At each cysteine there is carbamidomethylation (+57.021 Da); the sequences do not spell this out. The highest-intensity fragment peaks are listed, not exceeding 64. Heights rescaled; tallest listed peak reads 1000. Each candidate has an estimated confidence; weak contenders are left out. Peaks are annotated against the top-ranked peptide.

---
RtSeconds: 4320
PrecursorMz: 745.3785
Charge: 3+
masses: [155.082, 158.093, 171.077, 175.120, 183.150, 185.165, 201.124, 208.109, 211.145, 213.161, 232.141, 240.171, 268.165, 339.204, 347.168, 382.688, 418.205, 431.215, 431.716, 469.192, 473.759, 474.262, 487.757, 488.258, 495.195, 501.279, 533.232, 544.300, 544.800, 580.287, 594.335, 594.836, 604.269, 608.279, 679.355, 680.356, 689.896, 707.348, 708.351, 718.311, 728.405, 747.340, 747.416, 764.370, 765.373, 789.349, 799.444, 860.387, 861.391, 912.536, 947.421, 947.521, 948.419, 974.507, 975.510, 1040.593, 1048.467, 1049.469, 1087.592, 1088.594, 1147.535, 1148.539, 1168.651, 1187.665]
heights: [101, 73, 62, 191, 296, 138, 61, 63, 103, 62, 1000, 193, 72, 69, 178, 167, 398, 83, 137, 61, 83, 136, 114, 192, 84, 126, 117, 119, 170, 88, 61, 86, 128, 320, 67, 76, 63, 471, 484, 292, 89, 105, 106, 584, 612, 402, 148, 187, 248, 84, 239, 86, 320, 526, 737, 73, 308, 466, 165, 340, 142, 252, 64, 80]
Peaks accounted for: 155.082 -> internal-GP, 158.093 -> y1-NH3, 175.120 -> y1, 183.150 -> internal-PI-CO, 185.165 -> internal-LV-CO, 201.124 -> internal-VT, 211.145 -> internal-PI, 213.161 -> internal-LV, 232.141 -> y2, 268.165 -> internal-GPI, 347.168 -> y3, 382.688 -> b8 2+, 418.205 -> y4, 431.215 -> b9 2+, 487.757 -> b10 2+, 495.195 -> b5, 533.232 -> y5, 544.300 -> b11 2+, 580.287 -> a6, 604.269 -> y6, 608.279 -> b6, 679.355 -> b14-NH3 2+, 707.348 -> b7, 718.311 -> y7, 747.340 -> b8-NH3, 764.370 -> b8, 789.349 -> y8, 860.387 -> y9, 947.421 -> y10, 974.507 -> b10, 1048.467 -> y11, 1087.592 -> b11, 1147.535 -> y12, 1168.651 -> b12-H2O
Suggested sequence: HDNAGLVGPIIVTSAANADAN(+0.98)GR
Probability correct: 99%
Competing matches: none found
PTMs: deamidation on N21; Calculated monoisotopic mass: 2233.1087 Da; Intensity explained: 57%; Bond coverage: 18 of 22; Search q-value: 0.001; From protein: Ferroxidase-like protein (FOX1, Q8LL91)

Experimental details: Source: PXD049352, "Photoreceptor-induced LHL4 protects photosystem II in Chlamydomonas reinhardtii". Organism: Chlamydomonas reinhardtii. Cleavage enzyme: trypsin. Instrument used: Orbitrap Exploris 480.